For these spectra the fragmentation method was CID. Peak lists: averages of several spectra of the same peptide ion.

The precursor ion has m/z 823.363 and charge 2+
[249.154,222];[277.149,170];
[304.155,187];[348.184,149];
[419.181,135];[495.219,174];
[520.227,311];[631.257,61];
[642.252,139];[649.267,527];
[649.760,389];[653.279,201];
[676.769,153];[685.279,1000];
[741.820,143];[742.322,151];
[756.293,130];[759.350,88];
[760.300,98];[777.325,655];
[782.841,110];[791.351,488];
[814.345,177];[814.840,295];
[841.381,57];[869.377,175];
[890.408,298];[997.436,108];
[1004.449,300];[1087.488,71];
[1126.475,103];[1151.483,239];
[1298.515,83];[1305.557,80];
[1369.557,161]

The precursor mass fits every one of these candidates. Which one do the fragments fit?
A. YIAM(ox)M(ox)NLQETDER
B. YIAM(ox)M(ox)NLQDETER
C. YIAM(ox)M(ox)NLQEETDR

A; YIAM(ox)M(ox)NLQETDER. How many b and y ions does each candidate match? 21 for A, 18 for B and 19 for C.

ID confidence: high, 99%
Assignments: a2 = 249.15 | b2 = 277.15 | y2 = 304.16 | b3 = 348.18 | y3 = 419.18 | b4 = 495.22 | y4 = 520.23 | y5-H2O = 631.26 | b5 = 642.25 | y5 = 649.27 | y10 2+ = 649.76 | y11-CH4SO 2+ = 653.28 | y11-NH3 2+ = 676.77 | y11 2+ = 685.28 | y12 2+ = 741.82 | y12 2+ M+1 = 742.32 | b6 = 756.29 | y6-NH3 = 760.30 | y6 = 777.33 | parent-CH4SO 2+ = 791.35 | parent-H2O 2+ = 814.35 | parent-NH3 2+ = 814.84 | a7 = 841.38 | b7 = 869.38 | y7 = 890.41 | b8 = 997.44 | y8 = 1004.45 | y9-CH4SO = 1087.49 | b9 = 1126.48 | y9 = 1151.48 | y10 = 1298.52 | y11-CH4SO = 1305.56 | y11 = 1369.56